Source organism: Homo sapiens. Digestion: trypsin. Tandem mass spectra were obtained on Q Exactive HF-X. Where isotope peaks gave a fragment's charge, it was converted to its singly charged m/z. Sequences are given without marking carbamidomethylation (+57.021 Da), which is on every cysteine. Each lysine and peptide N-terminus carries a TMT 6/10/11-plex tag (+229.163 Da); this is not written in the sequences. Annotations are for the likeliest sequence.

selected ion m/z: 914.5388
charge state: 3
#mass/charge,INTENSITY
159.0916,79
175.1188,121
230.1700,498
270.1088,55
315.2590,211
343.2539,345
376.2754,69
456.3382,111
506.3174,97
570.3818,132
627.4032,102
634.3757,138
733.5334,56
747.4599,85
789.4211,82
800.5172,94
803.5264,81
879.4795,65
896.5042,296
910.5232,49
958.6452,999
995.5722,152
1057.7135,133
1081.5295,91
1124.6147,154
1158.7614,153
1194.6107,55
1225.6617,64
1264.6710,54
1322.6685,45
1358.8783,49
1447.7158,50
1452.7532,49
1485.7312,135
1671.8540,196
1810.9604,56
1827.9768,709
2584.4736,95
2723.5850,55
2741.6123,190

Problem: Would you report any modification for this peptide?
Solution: None to report.

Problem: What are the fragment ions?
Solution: 376.2754 y1 | 733.5334 y2 | 958.6452 y4 | 1057.7135 y5 | 1158.7614 y6 | 1358.8783 y8 | 343.2539 b1 | 456.3382 b2 | 570.3818 b3 | 627.4032 b4 | 896.5042 b7 | 995.5722 b8 | 1124.6147 b9 | 1225.6617 b10 | 879.4795 b7-NH3 | 1264.6710 b11-H2O | 1452.7532 b13-H2O | 315.2590 a1 | 2741.6123 p | 270.1088 internal PGD | 230.1700 tag ion

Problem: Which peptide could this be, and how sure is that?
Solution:
1) LLNGPGDVETGTSITVPQKK, probability 99%

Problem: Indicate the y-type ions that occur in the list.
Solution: y1, y2, y4, y5, y6 and y8.

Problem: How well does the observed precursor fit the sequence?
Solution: The theoretical m/z is 914.5387, which gives an error of +0.1 ppm.